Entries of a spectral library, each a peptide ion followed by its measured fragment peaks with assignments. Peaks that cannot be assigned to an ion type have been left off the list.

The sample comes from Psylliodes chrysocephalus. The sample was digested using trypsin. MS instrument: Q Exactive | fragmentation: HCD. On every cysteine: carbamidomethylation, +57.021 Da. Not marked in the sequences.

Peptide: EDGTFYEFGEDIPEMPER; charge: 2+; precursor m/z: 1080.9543
175.119; 9 [y1]
227.066; 2 [b2-H2O]
274.103; 1 [a3]
277.118; 4 [internal EF]
283.144; 5 [internal FY-CO]
293.113; 7 [internal YE]
302.098; 2 [b3]
311.137; 4 [internal FY]
384.190; 2 [y3-NH3]
385.134; 18 [b4-H2O]
401.214; 36 [y3]
403.151; 8 [b4]
421.172; 2 [internal DGTF]
440.180; 7 [internal FYE]
449.167; 1 [internal FGED]
487.185; 4 [internal EMPE]
522.217; 3 [a5]
532.194; 9 [b5-H2O]
532.257; 13 [y4]
541.230; 1 [internal TFYE]
550.217; 4 [b5]
661.293; 4 [y5]
685.287; 3 [a6]
695.268; 9 [b6-H2O]
713.273; 5 [b6]
758.350; 100 [y6]
824.310; 8 [b7-H2O]
842.320; 5 [b7]
871.434; 27 [y7]
971.378; 4 [b8-H2O]
986.458; 14 [y8]
989.378; 2 [b8]
1097.497; 1 [y9-H2O]
1115.496; 8 [y9]
1154.513; 1 [y10-H2O]
1172.523; 45 [y10]
1290.482; 5 [b11]
1301.585; 2 [y11-H2O]
1319.591; 43 [y11]
1430.609; 5 [y12-H2O]
1448.640; 32 [y12]
1611.699; 24 [y13]
1758.779; 7 [y14]
Assignment confidence: 99%